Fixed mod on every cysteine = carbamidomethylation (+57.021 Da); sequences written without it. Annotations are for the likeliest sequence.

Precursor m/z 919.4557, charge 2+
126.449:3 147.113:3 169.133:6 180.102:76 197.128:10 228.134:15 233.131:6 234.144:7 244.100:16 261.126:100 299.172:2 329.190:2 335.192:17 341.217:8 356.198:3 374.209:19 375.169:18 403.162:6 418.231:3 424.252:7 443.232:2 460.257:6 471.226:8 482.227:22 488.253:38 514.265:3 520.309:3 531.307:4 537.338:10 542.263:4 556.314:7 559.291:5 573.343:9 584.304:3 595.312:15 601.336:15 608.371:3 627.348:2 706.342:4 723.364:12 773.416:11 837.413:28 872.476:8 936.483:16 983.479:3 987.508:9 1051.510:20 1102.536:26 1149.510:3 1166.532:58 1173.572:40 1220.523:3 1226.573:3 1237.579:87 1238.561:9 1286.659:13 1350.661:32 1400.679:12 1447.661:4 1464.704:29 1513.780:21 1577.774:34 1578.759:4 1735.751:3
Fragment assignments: 147.113 -> y1+ +K, 234.144 -> y2+ +S, 335.192 -> y3+ +T, 482.227 -> y4+ +M[Oxidation], 595.312 -> y5+ +L, 723.364 -> y6+ +Q, 837.413 -> y7+ +N, 936.483 -> y8+ +V, 1051.510 -> y9+ +D, 1166.532 -> y10+ +D, 1237.579 -> y11+ +A, 1350.661 -> y12+ +L, 1464.704 -> y13+ +N, 1577.774 -> y14+ +L, 261.126 -> b2+ +IM[Oxidation], 374.209 -> b3+ +L, 488.253 -> b4+ +N, 601.336 -> b5+ +L, 418.231 -> y4-CH4SO+, 706.342 -> y6-NH3+, 773.416 -> y7-CH4SO+, 987.508 -> y9-CH4SO+, 1102.536 -> y10-CH4SO+, 1149.510 -> y10-NH3+, 1173.572 -> y11-CH4SO+, 1286.659 -> y12-CH4SO+, 1447.661 -> y13-NH3+, 1513.780 -> y14-CH4SO+, 197.128 -> b2-CH4SO+, 356.198 -> b3-H2O+, 424.252 -> b4-CH4SO+, 471.226 -> b4-NH3+, 537.338 -> b5-CH4SO+, 584.304 -> b5-NH3+, 983.479 -> b9-H2O+, 1226.573 -> b11-NH3+, 233.131 -> a2+, 460.257 -> a4+, 573.343 -> a5+, 228.134 -> int LN, 299.172 -> int NLA, 341.217 -> int LNL, 375.169 -> int M[Oxidation]LN
ID: IM[Oxidation]LNLADDVNQLM[Oxidation]TSK
Estimated probability: 99%
Other candidates: -
Formula: C76H132N20O28S2
Monoisotopic mass: 1836.8961 Da
Precursor error: +0.4 ppm
Explained intensity: 81%
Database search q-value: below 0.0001
Protein match: PCI domain-containing protein (SMACR_02340, A0A8S8ZYV4)
Protein positions: 260-275
Taxon: Sordaria macrospora
Neutral mass: 1836.897 Da
Order not fixed by the main ion series: I1-M2

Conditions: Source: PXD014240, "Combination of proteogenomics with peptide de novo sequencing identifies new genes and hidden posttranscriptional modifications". The sample was obtained from Sordaria macrospora. Recorded for this sample: strain: R19027 (wild type); genotype: wild type; genome: PRJNA391581; material: mycelium; time: 7 days; medium: BMM liquid medium; method: trypsin digestion, pH 8. The protease used was trypsin.